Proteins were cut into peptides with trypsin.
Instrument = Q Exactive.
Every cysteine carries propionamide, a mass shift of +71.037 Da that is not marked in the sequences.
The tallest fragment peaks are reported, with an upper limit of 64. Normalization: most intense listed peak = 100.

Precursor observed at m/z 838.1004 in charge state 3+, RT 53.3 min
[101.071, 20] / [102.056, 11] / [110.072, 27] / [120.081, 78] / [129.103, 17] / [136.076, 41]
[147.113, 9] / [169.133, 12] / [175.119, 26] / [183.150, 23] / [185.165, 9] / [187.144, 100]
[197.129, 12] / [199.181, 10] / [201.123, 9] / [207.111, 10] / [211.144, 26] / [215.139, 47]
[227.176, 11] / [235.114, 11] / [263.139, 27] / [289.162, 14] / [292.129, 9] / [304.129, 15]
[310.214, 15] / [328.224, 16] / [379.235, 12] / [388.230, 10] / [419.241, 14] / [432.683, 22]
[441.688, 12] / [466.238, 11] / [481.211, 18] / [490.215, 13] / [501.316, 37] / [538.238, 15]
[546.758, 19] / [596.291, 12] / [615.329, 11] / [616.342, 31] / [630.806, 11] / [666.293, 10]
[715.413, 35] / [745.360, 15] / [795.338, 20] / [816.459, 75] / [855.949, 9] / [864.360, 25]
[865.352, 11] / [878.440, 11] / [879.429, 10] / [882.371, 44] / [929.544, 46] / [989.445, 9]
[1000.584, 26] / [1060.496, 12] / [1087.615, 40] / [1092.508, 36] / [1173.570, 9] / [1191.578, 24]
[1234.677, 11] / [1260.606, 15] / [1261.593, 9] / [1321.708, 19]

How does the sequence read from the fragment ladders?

The precursor, m/z 838.1004 with charge state 3+, has neutral mass 2511.279 Da.

y ladder, read from the C-terminal end, beginning with water plus a proton (19.018):
y1 175.119: +156.101 = R
y2 289.162: +114.043 = N
y3 388.230: +99.068 = V
y4 501.316: +113.086 = L/I
y5 616.342: +115.026 = D
y6 715.413: +99.071 = V
y7 816.459: +101.046 = T
y8 929.544: +113.085 = L/I
y9 1000.584: +71.040 = A
y10 1087.615: +87.031 = S
y11 1234.677: +147.062 = F
y12 1321.708: +87.031 = S
Final y -> MH+: 1190.58 = an unresolved gap

The b ions, taken from the N-terminus, build up from a proton (1.007):
b(n) 538.238: +537.231 = an unresolved gap
b(n) 666.293: +128.055 = Q
b(n) 795.338: +129.045 = E
b(n) 882.371: +87.033 = S
b(n) 1092.508: +210.137 = perhaps L/I + P (order unknown)
b(n) 1191.578: +99.070 = V

The steps fix [537.231]QES[210.137]VSFSALTVDLVNR, where a mass stands for residues that they leave open. L = Leu or Ile.

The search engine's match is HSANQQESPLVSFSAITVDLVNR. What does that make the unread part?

The gap of 537.231 is HSANQ, calculated 537.230.
The gap of 210.137 is PL, calculated 210.137.
Total: 2511.272 Da calculated, 2511.279 Da from the precursor.

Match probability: 0.99
Peaks accounted for: [(101.071, "imm(Q)"), (102.056, "imm(E)"), (110.072, "imm(H)"), (120.081, "imm(F)"), (175.119, "y1"), (183.150, "int. PL-CO"), (187.144, "int. IT-CO"), (197.129, "int. IT-H2O"), (201.123, "int. TV"), (211.144, "int. PL"), (215.139, "int. IT"), (289.162, "y2"), (310.214, "int. PLV"), (388.230, "y3"), (432.683, "b8-H2O++"), (441.688, "b8++"), (481.211, "b9-H2O++"), (490.215, "b9++"), (501.316, "y4"), (538.238, "b5"), (546.758, "b10++"), (596.291, "b11++"), (616.342, "y5"), (630.806, "b12-H2O++"), (666.293, "b6"), (715.413, "y6"), (795.338, "b7"), (816.459, "y7"), (864.360, "b8-H2O"), (865.352, "b8-NH3"), (882.371, "b8"), (929.544, "y8"), (1000.584, "y9"), (1087.615, "y10"), (1092.508, "b10"), (1173.570, "b11-H2O"), (1191.578, "b11"), (1234.677, "y11"), (1260.606, "b12-H2O"), (1261.593, "b12-NH3"), (1321.708, "y12")]